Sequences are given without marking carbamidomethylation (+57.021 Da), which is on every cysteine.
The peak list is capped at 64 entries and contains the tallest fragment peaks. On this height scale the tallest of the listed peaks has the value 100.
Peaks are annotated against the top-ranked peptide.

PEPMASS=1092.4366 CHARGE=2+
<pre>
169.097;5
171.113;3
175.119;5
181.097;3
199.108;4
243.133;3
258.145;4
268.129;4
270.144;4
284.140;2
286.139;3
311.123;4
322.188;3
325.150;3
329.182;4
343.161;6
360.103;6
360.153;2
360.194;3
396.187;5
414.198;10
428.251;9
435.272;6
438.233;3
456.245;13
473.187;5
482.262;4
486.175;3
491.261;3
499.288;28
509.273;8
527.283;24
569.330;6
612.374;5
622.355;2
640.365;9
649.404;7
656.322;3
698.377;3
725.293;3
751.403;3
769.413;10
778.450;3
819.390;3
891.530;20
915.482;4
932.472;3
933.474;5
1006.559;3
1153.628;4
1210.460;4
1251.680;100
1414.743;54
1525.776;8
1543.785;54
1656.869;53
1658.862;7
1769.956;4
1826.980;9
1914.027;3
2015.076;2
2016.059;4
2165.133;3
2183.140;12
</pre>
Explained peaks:
* 311.123 = y2 +YE
* 725.293 = y5 +PWM
* 1210.460 = y9
* 360.103 = b3 +DDE
* 473.187 = b4 +L
Peptide candidates:
1. DDELVDWTPCNNPWMYE (90%)
Molecular formula: C96H130N22O33S2 | Cleavages seen: 5 of 16 | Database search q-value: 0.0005 | From protein: Nucleoside diphosphate kinase (NEMVEDRAFT_v1g169568, A7SE68) | Position in protein: 136-152 | Organism: Nematostella vectensis | Measured neutral mass: 2182.859 Da

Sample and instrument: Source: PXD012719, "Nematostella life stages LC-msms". Sample source (organism): Nematostella vectensis. The protein sample was treated with trypsin for digestion. Measured on Q Exactive. The software merged each recognised isotope cluster into one peak at charge 1.